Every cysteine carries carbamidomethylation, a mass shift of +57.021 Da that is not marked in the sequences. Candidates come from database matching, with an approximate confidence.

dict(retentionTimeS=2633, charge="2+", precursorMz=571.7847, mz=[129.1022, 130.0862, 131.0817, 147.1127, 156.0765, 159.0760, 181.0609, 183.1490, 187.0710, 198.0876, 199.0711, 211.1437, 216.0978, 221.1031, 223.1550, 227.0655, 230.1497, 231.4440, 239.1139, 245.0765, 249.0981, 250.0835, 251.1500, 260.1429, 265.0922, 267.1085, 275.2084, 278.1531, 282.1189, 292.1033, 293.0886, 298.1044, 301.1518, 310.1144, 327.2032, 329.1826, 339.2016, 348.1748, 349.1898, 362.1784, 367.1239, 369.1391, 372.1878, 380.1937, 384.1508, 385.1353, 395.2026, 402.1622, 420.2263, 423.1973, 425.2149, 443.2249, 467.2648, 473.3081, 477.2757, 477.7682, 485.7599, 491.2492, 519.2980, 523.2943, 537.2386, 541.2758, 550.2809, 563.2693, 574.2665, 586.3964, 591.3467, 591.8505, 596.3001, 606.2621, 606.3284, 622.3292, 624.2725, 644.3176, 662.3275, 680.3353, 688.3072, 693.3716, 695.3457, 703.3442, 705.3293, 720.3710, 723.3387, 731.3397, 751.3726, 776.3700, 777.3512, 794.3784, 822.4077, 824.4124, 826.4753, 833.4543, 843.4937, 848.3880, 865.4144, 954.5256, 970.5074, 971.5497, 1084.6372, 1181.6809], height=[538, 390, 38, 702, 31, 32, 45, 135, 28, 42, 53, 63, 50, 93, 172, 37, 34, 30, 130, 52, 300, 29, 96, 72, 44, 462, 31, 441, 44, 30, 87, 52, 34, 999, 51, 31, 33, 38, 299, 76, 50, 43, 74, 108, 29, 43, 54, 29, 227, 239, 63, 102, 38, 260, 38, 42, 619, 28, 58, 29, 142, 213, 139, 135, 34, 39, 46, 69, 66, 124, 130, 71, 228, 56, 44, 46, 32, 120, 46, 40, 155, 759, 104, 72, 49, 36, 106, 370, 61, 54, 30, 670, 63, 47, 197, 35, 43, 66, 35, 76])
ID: (carb)-EHINSVAAMK
Conf.: 0.90
Modified residues: carbamylation on the N-terminus | Calculated monoisotopic mass: 1141.5550 Da | Share of listed intensity explained: 66% | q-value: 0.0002 | From protein: Dynein heavy chain, cytoplasmic (LOC113503403, A0A7E5WLB6) | Protein positions: 1491-1500 | Residues whose order the peaks leave open: none
Annotation: 147.1127 = y1; 278.1531 = y2; 349.1898 = y3; 420.2263 = y4; 519.2980 = y5; 606.3284 = y6; 720.3710 = y7; 833.4543 = y8; 970.5074 = y9; 485.7599 = y9^2; 310.1144 = b2; 423.1973 = b3; 537.2386 = b4; 624.2725 = b5; 723.3387 = b6; 362.1784 = b6^2; 794.3784 = b7; 865.4144 = b8; 129.1022 = y1-18; 130.0862 = y1-17; 260.1429 = y2-18; 703.3442 = y7-17; 292.1033 = b2-18; 606.2621 = b5-18; 705.3293 = b6-18; 776.3700 = b7-18; 777.3512 = b7-17; 848.3880 = b8-17; 282.1189 = a2; 395.2026 = a3; 695.3457 = a6; 563.2693 = precursor-17^2; 223.1550 = internal HI-28; 251.1500 = internal HI; 301.1518 = internal NSV; 329.1826 = internal SVAA; 372.1878 = internal NSVA

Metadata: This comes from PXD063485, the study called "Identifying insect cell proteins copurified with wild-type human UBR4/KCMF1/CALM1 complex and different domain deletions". The origin of the sample is Trichoplusia ni. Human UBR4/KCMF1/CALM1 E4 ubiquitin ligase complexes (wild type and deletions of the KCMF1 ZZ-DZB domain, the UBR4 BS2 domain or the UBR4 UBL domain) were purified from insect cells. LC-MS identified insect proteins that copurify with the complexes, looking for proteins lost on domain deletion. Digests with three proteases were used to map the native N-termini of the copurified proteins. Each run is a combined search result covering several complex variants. Conditions of this sample: strain: High Five cells; material: purified recombinant human UBR4/KCMF1/CALM1 complex with copurified insect proteins; extract: HisTrap affinity and size-exclusion purification. The proteins underwent trypsin digestion. Peptides were fragmented with HCD and the spectra were recorded on Orbitrap Exploris 480.